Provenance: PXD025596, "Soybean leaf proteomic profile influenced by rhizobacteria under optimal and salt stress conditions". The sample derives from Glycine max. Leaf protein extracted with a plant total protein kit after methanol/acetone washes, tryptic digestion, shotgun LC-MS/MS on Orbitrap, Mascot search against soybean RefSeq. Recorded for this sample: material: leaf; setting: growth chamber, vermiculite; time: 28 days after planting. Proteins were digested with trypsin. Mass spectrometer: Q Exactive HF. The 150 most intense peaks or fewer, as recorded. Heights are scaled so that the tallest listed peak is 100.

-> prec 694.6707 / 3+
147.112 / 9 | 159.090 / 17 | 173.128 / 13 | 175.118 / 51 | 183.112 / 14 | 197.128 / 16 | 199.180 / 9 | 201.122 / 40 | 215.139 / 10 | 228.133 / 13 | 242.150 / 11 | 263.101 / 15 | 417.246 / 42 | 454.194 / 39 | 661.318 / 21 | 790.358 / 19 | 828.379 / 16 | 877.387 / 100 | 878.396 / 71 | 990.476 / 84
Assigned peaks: y1 +R at 175.118, y3 +LE at 417.246, y5 +ED at 661.318, y6 +E at 790.358, y7 +S at 877.387, y8 +L at 990.476, b4-NH3 at 454.194, b7-H2O at 828.379, internal LS-CO at 173.128, internal LS-H2O at 183.112, internal LS at 201.122, internal NL at 228.133, internal FD at 263.101, y7 13C at 878.396
Interpretation: QNLDIFDFVLSEEDLER, probable, 90%
Modifications: none | Error: -2.4 ppm | Matched intensity: 88% | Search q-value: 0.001 | Neutral mass: 2080.990 Da